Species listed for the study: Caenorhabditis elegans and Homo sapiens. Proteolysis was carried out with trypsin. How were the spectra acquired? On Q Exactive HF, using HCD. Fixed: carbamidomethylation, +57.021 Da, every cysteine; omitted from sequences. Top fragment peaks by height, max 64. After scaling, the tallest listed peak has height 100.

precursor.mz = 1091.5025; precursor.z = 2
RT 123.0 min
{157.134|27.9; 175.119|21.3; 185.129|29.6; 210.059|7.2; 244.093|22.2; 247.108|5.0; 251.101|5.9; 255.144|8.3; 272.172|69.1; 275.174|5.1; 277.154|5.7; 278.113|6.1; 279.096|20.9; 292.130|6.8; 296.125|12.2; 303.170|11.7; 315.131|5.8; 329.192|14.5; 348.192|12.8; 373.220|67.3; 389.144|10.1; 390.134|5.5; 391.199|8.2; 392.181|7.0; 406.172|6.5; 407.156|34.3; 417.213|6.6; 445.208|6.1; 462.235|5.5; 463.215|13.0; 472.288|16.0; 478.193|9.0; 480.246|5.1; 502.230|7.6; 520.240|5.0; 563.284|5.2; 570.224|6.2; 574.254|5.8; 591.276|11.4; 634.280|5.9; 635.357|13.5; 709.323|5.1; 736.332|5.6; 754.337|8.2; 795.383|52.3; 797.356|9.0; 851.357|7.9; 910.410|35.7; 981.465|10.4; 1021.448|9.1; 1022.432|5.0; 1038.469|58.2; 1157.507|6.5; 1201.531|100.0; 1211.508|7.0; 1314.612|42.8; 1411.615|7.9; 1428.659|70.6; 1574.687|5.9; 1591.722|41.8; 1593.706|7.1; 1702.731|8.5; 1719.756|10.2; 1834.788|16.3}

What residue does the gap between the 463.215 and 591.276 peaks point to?
Gap of 128.061 observed, consistent with residue mass 128.059 for glutamine (Q).

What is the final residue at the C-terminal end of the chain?
R (arginine).

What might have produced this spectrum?
ALYDQYNLYQDCYVTPR
Est. probability: 99%

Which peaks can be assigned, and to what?
157.134 a(2)+
175.119 y(1)+
185.129 b(2)+
244.093 internal DQ
251.101 internal YD-CO
255.144 y(2)-NH3+
272.172 y(2)+
277.154 internal LY
278.113 internal YN
279.096 internal YD
292.130 internal QY
348.192 b(3)+
373.220 y(3)+
391.199 internal YNL
392.181 internal LYD
406.172 internal QYN
407.156 internal YDQ
445.208 b(4)-H2O+
463.215 b(4)+
472.288 y(4)+
520.240 internal LYDQ
563.284 a(5)+
570.224 internal YDQY
574.254 b(5)-NH3+
591.276 b(5)+
635.357 y(5)+
736.332 b(6)-H2O+
754.337 b(6)+
795.383 y(6)+
851.357 b(7)-NH3+
910.410 y(7)+
981.465 b(8)+
1021.448 y(8)-NH3+
1038.469 y(8)+
1201.531 y(9)+
1314.612 y(10)+
1428.659 y(11)+
1574.687 y(12)-NH3+
1591.722 y(12)+

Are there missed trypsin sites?
Zero missed sites.